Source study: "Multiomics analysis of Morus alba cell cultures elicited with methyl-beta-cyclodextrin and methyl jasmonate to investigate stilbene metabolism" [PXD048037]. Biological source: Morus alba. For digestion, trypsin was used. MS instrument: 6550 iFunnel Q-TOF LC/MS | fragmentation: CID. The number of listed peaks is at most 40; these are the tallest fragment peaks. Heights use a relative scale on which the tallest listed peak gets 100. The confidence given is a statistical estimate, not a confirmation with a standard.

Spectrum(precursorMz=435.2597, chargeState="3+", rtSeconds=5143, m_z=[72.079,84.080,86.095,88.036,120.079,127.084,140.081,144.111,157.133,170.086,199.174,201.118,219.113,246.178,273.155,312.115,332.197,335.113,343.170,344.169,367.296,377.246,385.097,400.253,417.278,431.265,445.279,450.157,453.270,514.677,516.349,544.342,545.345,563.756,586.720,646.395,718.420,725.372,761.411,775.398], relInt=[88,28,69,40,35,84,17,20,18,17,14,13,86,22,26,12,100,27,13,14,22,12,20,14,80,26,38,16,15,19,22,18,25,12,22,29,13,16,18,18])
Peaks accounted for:
  417.278 y3
  219.113 b2
  332.197 b3
  445.279 b4
  544.342 b5
  400.253 y3-NH3
  516.349 a5
  72.079 imm V
  84.080 imm K-NH3
  86.095 imm L/I
  120.079 imm F
Suggested sequence: FALLVDDLKVK(+43.01) (possible); FALLVDDLK(+43.01)VK (unlikely)
Protein: Glutaredoxin-dependent peroxiredoxin (L484_001936, W9SEV0)